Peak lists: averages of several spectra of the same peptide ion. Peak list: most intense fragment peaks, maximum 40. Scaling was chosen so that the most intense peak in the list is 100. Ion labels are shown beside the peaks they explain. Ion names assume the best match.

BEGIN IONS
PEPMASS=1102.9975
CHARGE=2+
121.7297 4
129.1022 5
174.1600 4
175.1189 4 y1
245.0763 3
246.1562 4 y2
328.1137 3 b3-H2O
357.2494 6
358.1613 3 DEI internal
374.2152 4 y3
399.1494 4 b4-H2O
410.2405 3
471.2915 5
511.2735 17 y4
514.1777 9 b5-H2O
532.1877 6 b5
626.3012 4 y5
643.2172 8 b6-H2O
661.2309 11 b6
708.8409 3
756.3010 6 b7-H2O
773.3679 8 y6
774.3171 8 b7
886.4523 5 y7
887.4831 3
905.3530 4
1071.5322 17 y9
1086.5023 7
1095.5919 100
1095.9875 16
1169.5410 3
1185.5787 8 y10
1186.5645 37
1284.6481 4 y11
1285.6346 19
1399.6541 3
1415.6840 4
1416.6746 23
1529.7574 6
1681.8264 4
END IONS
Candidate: ETDADEIM(ox)VNGQIFDHQAR - 99%
Modifications: oxidation on M8 | Elemental formula: C91H141N27O35S | Matched intensity: 34%

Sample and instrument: Taxon: Escherichia coli. The method of fragmentation was HCD.